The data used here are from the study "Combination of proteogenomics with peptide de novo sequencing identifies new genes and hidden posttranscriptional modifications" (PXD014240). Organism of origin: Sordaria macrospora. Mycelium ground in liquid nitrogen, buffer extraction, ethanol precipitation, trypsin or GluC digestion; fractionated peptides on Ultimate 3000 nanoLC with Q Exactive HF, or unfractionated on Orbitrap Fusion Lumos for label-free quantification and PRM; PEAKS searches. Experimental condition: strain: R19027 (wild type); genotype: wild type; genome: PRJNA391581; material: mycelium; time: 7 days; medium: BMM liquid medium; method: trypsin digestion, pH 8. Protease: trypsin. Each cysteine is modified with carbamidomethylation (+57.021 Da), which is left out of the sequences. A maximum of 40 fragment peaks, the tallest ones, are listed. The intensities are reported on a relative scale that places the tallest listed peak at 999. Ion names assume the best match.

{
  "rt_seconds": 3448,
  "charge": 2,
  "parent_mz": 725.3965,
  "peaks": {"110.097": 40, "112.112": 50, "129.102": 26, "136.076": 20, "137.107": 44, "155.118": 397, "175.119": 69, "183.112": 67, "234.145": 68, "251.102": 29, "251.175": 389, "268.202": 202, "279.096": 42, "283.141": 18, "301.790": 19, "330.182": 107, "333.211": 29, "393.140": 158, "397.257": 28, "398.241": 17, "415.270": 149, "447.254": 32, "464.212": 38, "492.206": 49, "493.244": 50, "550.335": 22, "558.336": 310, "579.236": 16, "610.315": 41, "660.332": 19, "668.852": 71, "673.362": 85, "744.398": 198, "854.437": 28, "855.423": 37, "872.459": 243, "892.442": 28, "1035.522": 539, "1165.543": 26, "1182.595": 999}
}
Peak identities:
1182.595  y10
1035.522  y9
251.175  b2-NH3
558.336  y5
872.459  y8
268.202  b2
744.398  y7
415.270  b3
673.362  y6
175.119  y1
112.112  a1
855.423  y8-NH3
397.257  b3-H2O
136.076  Imm-Y
398.241  b3-NH3
Potential peptides:
  (+26)-IKFYQADGNVLR (about even)
Observed mass: 1448.778 Da